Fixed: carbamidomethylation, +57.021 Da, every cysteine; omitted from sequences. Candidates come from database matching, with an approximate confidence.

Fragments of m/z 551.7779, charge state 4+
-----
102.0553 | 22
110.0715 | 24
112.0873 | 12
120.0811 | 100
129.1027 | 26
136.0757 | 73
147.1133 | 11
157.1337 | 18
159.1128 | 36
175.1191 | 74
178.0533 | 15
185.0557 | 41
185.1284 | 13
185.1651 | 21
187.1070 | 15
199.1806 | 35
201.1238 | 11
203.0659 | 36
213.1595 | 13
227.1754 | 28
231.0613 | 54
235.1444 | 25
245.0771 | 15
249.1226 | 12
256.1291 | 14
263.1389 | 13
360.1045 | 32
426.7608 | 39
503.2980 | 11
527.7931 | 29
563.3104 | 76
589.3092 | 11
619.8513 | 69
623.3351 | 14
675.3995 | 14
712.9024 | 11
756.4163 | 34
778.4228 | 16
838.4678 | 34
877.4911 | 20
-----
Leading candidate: DDEFSVSSVLASDVIHATRR 0.99
Elemental formula: C93H150N28O34; Error: -2.0 ppm; Share of listed intensity explained: 65%; Bond coverage: 9 of 19; Source protein: Serine/threonine-protein kinase MRCK beta (CDC42BPB, Q9Y5S2); Protein's organism: Homo sapiens
Interpreted peaks: imm E (102.0553) | imm H (110.0715) | imm R-NH3 (112.0873) | imm F (120.0811) | internal-LA-CO (157.1337) | internal-SV-CO (159.1128) | y1+ (175.1191) | internal-LA (185.1284) | internal-VL-CO (185.1651) | internal-SV (187.1070) | a2+ (203.0659) | internal-VL (213.1595) | b2+ (231.0613) | internal-DE (245.0771) | b3+ (360.1045) | y7++ (426.7608) | y9++ (527.7931) | y10++ (563.3104) | y11++ (619.8513) | y5-NH3+ (623.3351) | y13++ (712.9024) | y14++ (756.4163)

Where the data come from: The origin of the sample is Homo sapiens. Sample details: material: colon tissue; method: LC-MS/MS, Q Exactive HF. The sample was digested using trypsin. For these spectra the fragmentation method was HCD.